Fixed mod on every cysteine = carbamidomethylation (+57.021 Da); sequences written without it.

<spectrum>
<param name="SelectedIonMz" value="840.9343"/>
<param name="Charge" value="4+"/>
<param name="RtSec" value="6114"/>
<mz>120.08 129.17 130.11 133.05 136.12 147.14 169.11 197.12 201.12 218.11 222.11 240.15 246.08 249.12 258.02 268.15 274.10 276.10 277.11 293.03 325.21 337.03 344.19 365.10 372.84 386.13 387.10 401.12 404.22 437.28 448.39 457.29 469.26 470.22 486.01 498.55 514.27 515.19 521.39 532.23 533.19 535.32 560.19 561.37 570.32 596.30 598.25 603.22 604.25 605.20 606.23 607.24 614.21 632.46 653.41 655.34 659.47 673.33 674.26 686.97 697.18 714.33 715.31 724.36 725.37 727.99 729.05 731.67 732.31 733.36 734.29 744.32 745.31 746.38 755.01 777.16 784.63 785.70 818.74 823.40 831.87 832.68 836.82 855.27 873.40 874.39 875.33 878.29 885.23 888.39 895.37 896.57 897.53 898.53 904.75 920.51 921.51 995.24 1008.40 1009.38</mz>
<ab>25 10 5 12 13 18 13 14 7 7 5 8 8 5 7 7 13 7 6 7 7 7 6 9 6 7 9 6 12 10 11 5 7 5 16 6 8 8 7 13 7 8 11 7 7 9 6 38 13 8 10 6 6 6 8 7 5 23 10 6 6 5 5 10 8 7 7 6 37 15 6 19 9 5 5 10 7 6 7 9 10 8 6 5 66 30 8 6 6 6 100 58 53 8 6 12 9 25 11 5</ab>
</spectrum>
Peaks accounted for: 147.14 [y1], 276.10 [y2], 404.22 [y3], 532.23 [y4], 603.22 [y5], 732.31 [y6], 895.37 [y7], 448.39 [y7 2+], 1008.40 [y8], 560.19 [b6], 673.33 [b7], 744.32 [b8], 873.40 [b9], 437.28 [b9 2+], 535.32 [b11 2+], 995.24 [b20 2+], 386.13 [y3-H2O], 514.27 [y4-H2O], 515.19 [y4-NH3], 714.33 [y6-H2O], 655.34 [b7-H2O], 120.08 [imm F], 136.12 [imm Y], 604.25 [y5 M+1], 674.26 [b7 M+1], 733.36 [y6 M+1], 745.31 [b8 M+1], 874.39 [b9 M+1], 896.57 [y7 M+1], 1009.38 [y8 M+1]
Plausible peptides:
  KN[+0.9840]GSTAIAEPVASLQKPVPVFGCIYEAQQEK	0.90
Mods: deamidation on N2
Molecular formula: C149H238N38O48S
Share of listed intensity explained: 52%
Cleavages seen: 14 of 30
Residues the ladder does not order: K1-A6, P10-V11, A12-V20, F21-C23

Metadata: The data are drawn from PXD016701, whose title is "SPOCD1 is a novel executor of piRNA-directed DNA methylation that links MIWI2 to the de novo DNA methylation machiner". Sample origin: Mus musculus. Sample details: material: foetal testis; time: embryonic day 16.5; genotype: Spocd1 HA-tagged (Spocd1HA/+); treatment: benzonase; extract: anti-HA immunoprecipitation. The digestion used trypsin. Fragmentation by HCD; spectra measured on Orbitrap Fusion Lumos. The fragment scans are low resolution (about ±0.5 m/z).